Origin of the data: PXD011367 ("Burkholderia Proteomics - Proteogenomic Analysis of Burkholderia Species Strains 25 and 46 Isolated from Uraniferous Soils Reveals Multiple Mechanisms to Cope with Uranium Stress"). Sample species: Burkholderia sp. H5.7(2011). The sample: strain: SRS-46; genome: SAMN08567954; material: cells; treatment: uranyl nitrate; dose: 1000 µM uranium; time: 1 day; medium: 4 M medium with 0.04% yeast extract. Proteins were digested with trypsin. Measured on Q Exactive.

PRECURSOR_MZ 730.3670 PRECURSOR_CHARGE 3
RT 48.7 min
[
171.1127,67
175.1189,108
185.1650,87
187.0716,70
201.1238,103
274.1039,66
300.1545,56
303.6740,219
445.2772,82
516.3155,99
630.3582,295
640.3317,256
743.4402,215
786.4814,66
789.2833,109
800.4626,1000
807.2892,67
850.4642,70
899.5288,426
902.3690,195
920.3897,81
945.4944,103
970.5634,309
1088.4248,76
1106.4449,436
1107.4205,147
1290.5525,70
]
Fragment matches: 171.11 internal AV, 187.07 internal GE, 274.10 b3, 300.15 internal IAD, 445.28 y4, 516.32 y5, 630.36 y6, 743.44 y7, 789.28 b8-H2O, 800.46 y8, 807.29 b8, 899.53 y9, 902.37 b9-H2O, 920.39 b9, 970.56 y10, 1088.42 b11-H2O, 1106.44 b11, 1290.55 b13
Best match: SGETEDSTIADIAVGLNAGQIK (confident)
Mods: none
Chemical formula: C91H153N25O37
Intensity explained: 76%
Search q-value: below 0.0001
Protein: Enolase (eno, A0AA88Z326)
Protein positions: 367-388
Observed mass: 2188.079 Da
Residues the ladder does not order: S1-E3, T4-T8, A10-D11, G19-K22